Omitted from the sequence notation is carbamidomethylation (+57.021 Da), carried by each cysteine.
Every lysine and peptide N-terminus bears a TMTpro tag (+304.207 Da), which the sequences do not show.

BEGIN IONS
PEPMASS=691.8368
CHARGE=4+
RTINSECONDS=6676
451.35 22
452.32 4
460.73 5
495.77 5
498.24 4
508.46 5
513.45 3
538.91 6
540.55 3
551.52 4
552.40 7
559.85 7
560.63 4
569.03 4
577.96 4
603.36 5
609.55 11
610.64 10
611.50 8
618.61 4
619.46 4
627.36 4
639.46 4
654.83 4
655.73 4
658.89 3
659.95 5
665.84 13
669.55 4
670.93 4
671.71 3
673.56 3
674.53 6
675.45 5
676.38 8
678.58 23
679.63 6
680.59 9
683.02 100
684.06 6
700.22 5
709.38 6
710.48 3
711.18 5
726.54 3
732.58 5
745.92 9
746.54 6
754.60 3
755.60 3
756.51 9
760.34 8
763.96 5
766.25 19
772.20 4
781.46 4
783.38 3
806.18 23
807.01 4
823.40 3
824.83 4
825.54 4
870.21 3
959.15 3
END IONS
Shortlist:
#1 EGQWDCSACLVQNEGSSTK, probability 99%
Mods: only the fixed ones
Calculated monoisotopic mass: 2763.3089 Da
Matched intensity: 16%
Bonds covered: 7 of 18
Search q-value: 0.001
Taxon: Homo sapiens
Precursor neutral mass: 2763.318 Da
Order not fixed by the main ion series: E1-L10, Q12-E14
Explained peaks: 451.35 [y1], 452.32 [y1 iso1], 552.40 [y2], 639.46 [y3], 726.54 [y4], 756.51 [b10++], 783.38 [y5], 806.18 [b11++]

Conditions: This sample is of Homo sapiens origin. Conditions of this sample: strain: HEK293A; material: cells; extract: streptavidin pulldown of biotinylated proteins; multiplexed conditions: Galphaq(Q209L)-TurboID, Galphaq(wild type)-TurboID, TurboID-CaaX control. Proteins were subjected to digestion with trypsin. Recorded with CID fragmentation (instrument: Orbitrap Fusion). Fragment m/z values are accurate only to about 0.5.